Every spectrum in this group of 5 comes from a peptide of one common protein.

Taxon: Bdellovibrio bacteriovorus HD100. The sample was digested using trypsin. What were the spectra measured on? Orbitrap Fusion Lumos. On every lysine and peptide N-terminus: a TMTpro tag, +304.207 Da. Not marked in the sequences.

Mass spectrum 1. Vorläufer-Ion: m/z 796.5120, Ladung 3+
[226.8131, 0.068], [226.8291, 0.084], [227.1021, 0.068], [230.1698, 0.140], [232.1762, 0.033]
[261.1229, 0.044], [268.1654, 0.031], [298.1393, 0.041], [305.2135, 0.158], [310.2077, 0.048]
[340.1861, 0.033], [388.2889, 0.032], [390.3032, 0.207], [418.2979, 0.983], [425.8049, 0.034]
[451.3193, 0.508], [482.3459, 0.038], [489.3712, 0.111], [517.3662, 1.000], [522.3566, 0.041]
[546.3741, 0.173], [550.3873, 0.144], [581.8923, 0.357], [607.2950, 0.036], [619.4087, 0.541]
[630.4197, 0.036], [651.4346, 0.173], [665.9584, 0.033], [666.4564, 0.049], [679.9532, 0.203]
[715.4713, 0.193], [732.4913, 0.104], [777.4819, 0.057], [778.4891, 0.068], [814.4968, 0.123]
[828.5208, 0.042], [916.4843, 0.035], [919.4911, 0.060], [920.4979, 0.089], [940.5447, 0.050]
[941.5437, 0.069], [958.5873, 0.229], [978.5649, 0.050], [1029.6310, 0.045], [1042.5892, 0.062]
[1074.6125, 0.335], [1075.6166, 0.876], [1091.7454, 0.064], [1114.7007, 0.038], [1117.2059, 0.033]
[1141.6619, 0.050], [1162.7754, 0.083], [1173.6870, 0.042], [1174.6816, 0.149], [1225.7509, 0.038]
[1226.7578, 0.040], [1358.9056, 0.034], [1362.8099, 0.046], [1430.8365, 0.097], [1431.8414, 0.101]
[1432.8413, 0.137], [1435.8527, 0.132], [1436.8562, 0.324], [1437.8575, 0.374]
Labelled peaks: y1 +K (451.3193), y2 +A (522.3566), y3 +P (619.4087), y3++ (310.2077), y4 +L (732.4913), y6 +PE (958.5873), y7 +A (1029.6310), y9 +PV (1225.7509), b1 +I (418.2979), b2++ +K (425.8049), b3++ +L (482.3459), b4 +Q (1091.7454), b4++ (546.3741), b5 +A (1162.7754), b5++ (581.8923), b6++ +P (630.4197), b7 +V (1358.9056), b7++ (679.9532), b8++ +A (715.4713), b10++ +PE (828.5208), a1 (390.3032), int PE (227.1021), int APV (268.1654), int APE (298.1393), int PEL (340.1861), intact tag (305.2135), y9 isotope (1226.7578)
Best match: IKLQAPVAPELPAK
Confidence in the match: firm
Another precursor seems to contribute: LVPYYTVK, 2+, precursor 795.99. Ions: b2 (517.3662), y2 (550.3873), y3 (651.4346), b4 (777.4819), y4 (814.4968), b5 (940.5447), y6 (1074.6125), y7 (1173.6870)

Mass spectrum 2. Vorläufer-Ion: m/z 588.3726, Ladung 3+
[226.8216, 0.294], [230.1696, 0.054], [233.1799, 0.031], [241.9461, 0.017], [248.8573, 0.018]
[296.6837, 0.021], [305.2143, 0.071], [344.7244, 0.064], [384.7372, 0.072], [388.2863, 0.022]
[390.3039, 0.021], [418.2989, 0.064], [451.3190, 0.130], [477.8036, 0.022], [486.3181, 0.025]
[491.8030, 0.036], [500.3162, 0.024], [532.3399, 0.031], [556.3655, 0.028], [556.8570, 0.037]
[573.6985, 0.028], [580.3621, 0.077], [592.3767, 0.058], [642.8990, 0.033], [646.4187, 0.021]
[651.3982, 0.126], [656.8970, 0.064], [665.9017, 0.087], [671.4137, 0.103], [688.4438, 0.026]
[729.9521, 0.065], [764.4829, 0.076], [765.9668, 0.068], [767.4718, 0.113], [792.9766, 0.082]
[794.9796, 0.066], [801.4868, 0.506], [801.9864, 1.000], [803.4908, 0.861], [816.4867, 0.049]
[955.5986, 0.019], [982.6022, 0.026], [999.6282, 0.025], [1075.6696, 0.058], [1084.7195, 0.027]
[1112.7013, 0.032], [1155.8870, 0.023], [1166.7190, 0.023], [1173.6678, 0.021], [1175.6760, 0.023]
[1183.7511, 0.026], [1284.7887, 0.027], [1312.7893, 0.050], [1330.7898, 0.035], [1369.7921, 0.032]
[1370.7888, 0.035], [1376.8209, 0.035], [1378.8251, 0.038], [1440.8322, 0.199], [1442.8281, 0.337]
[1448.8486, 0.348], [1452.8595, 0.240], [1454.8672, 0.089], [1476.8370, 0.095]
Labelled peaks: y1 +K (451.3190), y2 +E (580.3621), y3 +A (651.3982), y4 +L (764.4829), y7 +PLT (1075.6696), b1 +L (418.2989), b2 +N (532.3399), b3 +R (688.4438), b3++ (344.7244), b6 +PLT (999.6282), b6++ (500.3162), b7 +L (1112.7013), b7++ (556.8570), b8 +A (1183.7511), b8++ (592.3767), b9 +E (1312.7893), b9++ (656.8970), b3-NH3 (671.4137), b4-NH3++ (384.7372), b6-NH3 (982.6022), b6-NH3++ (491.8030), b8-NH3 (1166.7190), a1 (390.3039), a7 (1084.7195), a9 (1284.7887), intact tag (305.2143)
Best match: LNRPLTLAEK
Confidence in the match: firm

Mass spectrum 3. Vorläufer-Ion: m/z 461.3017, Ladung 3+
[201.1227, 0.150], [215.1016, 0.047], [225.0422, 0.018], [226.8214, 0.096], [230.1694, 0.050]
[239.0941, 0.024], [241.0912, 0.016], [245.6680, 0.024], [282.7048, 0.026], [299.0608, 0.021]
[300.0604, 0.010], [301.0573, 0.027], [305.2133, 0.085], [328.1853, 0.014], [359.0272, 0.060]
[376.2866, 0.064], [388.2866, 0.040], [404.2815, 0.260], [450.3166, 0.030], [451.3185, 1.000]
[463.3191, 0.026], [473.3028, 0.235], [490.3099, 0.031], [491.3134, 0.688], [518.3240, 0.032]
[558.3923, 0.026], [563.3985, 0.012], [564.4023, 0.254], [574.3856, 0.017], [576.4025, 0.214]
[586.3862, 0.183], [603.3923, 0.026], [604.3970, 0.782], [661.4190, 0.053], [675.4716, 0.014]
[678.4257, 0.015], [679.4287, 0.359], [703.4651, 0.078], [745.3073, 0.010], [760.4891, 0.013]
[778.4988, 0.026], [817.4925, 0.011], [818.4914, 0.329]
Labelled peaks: y1 +K (451.3185), y2 +L (564.4023), y2++ (282.7048), y3 +D (679.4287), y4 +V (778.4988), b1 +V (404.2815), b2 +S (491.3134), b3 +L (604.3970), b4 +V (703.4651), b5 +D (818.4914), y3-H2O (661.4190), y4-H2O (760.4891), b2-H2O (473.3028), b3-H2O (586.3862), a1 (376.2866), a2 (463.3191), a3 (576.4025), a4 (675.4716), int SL (201.1227), int VD (215.1016), int LVD (328.1853), intact tag (305.2133)
Best match: VSLVDLK
Confidence in the match: good

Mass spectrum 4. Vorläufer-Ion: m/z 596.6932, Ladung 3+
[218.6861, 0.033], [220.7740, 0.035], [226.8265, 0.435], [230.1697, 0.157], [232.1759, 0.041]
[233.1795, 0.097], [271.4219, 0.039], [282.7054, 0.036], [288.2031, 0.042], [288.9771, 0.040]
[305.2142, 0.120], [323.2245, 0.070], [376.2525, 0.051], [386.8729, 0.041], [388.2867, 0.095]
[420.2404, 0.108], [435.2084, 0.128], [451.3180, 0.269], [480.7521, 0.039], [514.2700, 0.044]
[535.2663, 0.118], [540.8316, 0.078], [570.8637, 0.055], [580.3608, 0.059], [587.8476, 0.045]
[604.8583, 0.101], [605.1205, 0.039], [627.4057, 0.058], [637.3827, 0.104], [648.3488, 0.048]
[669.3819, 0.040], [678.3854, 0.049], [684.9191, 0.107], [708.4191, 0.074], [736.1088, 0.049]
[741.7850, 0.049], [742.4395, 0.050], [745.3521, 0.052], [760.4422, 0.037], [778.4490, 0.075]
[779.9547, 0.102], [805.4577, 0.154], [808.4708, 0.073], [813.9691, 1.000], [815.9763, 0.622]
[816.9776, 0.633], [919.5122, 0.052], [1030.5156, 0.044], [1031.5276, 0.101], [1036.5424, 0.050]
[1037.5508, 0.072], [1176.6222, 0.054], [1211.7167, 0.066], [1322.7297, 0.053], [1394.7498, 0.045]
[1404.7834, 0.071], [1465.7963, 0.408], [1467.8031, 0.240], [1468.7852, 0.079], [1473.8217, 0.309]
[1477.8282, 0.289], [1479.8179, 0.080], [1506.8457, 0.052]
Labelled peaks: y1 +K (451.3180), y2 +E (580.3608), y3 +G (637.3827), y4 +A (708.4191), y5++ +K (570.8637), y6++ +I (627.4057), y7++ +D (684.9191), b1 +D (420.2404), b2 +D (535.2663), b3 +I (648.3488), b4++ +K (540.8316), b6++ +AG (604.8583), b7++ +E (669.3819), intact tag (305.2142)
Best match: DDIKAGEK
Confidence in the match: firm

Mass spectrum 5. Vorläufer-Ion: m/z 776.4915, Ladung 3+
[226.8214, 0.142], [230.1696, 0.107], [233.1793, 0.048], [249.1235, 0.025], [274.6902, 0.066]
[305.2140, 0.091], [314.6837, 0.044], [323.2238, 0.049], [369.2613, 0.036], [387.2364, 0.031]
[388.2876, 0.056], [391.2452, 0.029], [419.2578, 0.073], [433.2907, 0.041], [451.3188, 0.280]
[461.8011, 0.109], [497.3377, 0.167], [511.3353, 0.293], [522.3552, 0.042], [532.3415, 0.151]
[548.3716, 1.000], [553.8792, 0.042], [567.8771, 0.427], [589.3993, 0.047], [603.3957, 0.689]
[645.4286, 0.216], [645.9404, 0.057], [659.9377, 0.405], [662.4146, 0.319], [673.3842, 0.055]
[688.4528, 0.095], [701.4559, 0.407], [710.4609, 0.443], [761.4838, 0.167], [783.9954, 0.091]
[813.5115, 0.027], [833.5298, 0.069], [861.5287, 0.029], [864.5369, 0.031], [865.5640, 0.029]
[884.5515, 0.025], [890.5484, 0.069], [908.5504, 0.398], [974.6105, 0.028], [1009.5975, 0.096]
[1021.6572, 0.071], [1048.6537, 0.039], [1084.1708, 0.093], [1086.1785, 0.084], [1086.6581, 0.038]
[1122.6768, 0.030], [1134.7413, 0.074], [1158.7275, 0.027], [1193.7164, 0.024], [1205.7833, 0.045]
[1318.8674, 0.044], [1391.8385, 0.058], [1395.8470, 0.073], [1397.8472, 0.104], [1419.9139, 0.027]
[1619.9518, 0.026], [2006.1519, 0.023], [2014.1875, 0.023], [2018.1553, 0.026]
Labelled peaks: y1 +K (451.3188), y2 +P (548.3716), y2++ (274.6902), y3 +N (662.4146), y4 +V (761.4838), y5 +F (908.5504), y6 +T (1009.5975), y7 +L (1122.6768), y8 +A (1193.7164), b1++ +K (369.2613), b2++ +Q (433.2907), b3++ +G (461.8011), b4 +V (1021.6572), b4++ (511.3353), b5 +L (1134.7413), b5++ (567.8771), b6 +A (1205.7833), b6++ (603.3957), b7 +L (1318.8674), b7++ (659.9377), b8 +T (1419.9139), b8++ (710.4609), b9++ +F (783.9954), b10++ +V (833.5298), b11++ +N (890.5484), b8-H2O++ (701.4559), int TF (249.1235), intact tag (305.2140)
Best match: KQGVLALTFVNPK
Confidence in the match: firm

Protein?
Aconitate hydratase A (leuC, Q6MJJ3).

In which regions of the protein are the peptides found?
LNRPLTLAEK (30-39), DDIKAGEK (435-442), IKLQAPVAPELPAK (498-511), KQGVLALTFVNPK (675-687), VSLVDLK (698-704).

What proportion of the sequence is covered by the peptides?
In residues: 52 of 752, or 7%.